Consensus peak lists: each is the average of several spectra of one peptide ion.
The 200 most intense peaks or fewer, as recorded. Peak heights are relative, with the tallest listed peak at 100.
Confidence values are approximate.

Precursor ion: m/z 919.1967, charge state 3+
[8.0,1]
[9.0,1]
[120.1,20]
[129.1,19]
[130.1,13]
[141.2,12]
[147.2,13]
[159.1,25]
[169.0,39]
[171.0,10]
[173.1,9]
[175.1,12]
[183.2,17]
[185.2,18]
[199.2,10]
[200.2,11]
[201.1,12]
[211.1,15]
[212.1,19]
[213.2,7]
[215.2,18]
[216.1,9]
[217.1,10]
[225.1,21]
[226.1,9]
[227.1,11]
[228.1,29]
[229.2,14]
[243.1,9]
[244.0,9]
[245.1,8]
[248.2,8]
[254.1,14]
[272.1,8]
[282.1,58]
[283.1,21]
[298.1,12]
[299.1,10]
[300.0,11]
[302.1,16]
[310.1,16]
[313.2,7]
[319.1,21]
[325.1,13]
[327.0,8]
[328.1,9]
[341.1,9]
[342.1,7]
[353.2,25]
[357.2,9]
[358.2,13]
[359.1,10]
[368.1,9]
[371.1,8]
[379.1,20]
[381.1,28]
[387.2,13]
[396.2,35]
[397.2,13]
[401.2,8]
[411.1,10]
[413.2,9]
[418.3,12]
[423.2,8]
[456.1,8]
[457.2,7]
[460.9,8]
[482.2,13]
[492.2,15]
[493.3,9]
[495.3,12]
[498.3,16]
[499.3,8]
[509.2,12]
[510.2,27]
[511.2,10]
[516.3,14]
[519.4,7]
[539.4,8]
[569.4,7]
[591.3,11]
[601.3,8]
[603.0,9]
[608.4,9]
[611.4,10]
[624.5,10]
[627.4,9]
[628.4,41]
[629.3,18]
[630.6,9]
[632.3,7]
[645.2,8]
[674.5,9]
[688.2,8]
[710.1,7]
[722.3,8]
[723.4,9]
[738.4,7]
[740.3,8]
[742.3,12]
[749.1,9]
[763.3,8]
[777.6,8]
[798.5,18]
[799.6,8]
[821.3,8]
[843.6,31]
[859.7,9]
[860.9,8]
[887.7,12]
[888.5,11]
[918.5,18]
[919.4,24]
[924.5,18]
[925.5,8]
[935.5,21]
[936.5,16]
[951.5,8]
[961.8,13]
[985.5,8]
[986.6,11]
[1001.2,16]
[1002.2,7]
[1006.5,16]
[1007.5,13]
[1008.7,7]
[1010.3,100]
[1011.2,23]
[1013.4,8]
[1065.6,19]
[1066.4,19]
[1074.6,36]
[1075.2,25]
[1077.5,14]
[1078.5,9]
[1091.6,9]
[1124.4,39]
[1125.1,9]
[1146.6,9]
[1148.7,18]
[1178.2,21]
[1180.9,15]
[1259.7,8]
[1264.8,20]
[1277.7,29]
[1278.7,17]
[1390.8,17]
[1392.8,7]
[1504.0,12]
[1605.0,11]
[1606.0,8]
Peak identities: 147.2 y(1) | 248.2 y(2) | 319.1 y(3) | 418.3 y(4) | 628.4 y(6) | 798.5 y(8) | 935.5 y(9) | 1006.5 y(10) | 1077.5 y(11) | 539.4 y(11)^2 | 1148.7 y(12) | 1277.7 y(13) | 1390.8 y(14) | 1605.0 y(16) | 859.7 y(17)^2 | 961.8 y(19)^2 | 1010.3 y(20)^2 | 1074.6 y(21)^2 | 1124.4 y(22)^2 | 1180.9 y(23)^2 | 1264.8 y(25)^2 | 843.6 y(25)^3 | 228.1 b(2) | 325.1 b(3) | 396.2 b(4) | 509.2 b(5) | 608.4 b(6) | 740.3 b(14)^2 | 401.2 y(4)-17 | 611.4 y(6)-17 | 1259.7 y(13)-18 | 211.1 b(2)-17 | 379.1 b(4)-17 | 492.2 b(5)-17 | 591.3 b(6)-17 | 120.1 F immonium | 397.2 b(4)+i | 629.3 y(6)+i | 799.6 y(8)+i | 936.5 y(9)+i | 1007.5 y(10)+i | 1078.5 y(11)+i | 1278.7 y(13)+i | 1606.0 y(16)+i
Top candidate: INPALVEPFGLTLIEAAAHGLPIVATK
Match probability: 99%
Also possible: none found
Modifications: none
Calculated mass: 2754.5684 Da
Matched intensity: 38%
Backbone bonds with an ion: 21 of 26
Protein: Sucrose-phosphate synthase (SPS, P31927)
Location: 585-611
Organism: Zea mays

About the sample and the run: The sample derives from Zea mays. How were the ions fragmented? By HCD. MS2 resolution: low (0.5 m/z tolerance).